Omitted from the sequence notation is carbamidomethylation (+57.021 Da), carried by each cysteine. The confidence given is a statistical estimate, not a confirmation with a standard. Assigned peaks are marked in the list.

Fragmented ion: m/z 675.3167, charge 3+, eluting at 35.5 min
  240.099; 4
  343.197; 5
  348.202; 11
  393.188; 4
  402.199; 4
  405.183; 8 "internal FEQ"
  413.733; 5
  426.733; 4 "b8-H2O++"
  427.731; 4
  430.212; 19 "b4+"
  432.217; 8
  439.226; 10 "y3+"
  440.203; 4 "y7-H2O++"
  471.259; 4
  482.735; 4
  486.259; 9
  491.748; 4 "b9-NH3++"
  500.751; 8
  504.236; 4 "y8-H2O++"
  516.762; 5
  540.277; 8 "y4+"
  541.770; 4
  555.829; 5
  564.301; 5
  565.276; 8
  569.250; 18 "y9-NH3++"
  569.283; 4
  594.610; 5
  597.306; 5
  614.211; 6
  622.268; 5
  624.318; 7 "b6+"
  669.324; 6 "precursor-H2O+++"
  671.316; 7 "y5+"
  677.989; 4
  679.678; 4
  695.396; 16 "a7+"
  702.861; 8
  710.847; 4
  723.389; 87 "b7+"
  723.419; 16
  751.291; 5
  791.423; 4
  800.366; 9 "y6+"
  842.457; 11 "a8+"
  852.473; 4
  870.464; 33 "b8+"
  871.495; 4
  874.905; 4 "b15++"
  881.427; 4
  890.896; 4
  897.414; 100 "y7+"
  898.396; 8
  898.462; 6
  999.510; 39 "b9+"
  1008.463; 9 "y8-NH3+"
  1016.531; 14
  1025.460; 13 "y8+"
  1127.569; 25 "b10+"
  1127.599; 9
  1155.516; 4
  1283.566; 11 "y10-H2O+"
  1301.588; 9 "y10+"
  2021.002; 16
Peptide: SREGPPVFEQPEMTYEK (99%)
Molecular formula: C89H134N22O30S
Mass error: -3.7 ppm
Intensity explained: 66%
Cleavages seen: 11 of 16
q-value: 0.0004
Precursor neutral mass: 2022.928 Da
Termini: one end was not made by the enzyme
Order not fixed by the main ion series: S1-G4, E16-K17

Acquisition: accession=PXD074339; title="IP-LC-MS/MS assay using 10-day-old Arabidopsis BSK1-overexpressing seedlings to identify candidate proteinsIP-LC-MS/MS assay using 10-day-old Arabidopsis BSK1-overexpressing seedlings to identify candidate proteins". This sample is of Arabidopsis thaliana origin. Experimental condition: material: seedlings; time: 10 days; extract: anti-GFP immunoprecipitation. Digestion protease: trypsin. Which instrument and fragmentation? timsTOF Pro and CID.